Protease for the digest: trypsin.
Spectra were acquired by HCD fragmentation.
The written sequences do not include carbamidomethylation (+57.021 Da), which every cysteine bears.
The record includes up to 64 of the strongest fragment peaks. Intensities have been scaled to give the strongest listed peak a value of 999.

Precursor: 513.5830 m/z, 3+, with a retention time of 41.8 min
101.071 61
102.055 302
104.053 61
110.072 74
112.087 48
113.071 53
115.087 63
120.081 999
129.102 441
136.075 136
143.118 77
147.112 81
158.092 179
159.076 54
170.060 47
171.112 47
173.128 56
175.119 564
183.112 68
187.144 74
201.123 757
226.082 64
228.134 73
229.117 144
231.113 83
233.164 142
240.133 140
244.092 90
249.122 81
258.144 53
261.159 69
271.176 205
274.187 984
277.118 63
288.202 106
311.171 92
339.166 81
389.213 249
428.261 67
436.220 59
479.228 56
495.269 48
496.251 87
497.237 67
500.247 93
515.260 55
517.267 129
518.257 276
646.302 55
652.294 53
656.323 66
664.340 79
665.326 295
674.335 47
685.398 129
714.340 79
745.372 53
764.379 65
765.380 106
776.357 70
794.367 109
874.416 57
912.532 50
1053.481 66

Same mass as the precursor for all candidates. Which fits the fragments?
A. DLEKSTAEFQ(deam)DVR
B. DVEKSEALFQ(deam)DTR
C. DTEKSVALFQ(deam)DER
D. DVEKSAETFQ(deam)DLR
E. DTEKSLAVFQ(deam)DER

Selected: A, DLEKSTAEFQ(deam)DVR.

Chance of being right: 0.99
Ions assigned:
| m/z | ion |
|---|---|
| 102.055 | E immonium |
| 112.087 | R-NH3 immonium |
| 120.081 | F immonium |
| 158.092 | y1-NH3 |
| 175.119 | y1 |
| 201.123 | a2 |
| 229.117 | b2 |
| 240.133 | internal EK-H2O |
| 249.122 | internal EF-CO |
| 258.144 | internal EK |
| 274.187 | y2 |
| 277.118 | internal EF |
| 389.213 | y3 |
| 500.247 | y4-H2O |
| 518.257 | y4 |
| 656.323 | b6-H2O |
| 665.326 | y5 |
| 674.335 | b6 |
| 745.372 | b7 |
| 776.357 | y6-H2O |
| 794.367 | y6 |
| 874.416 | b8 |
| 1053.481 | y9 |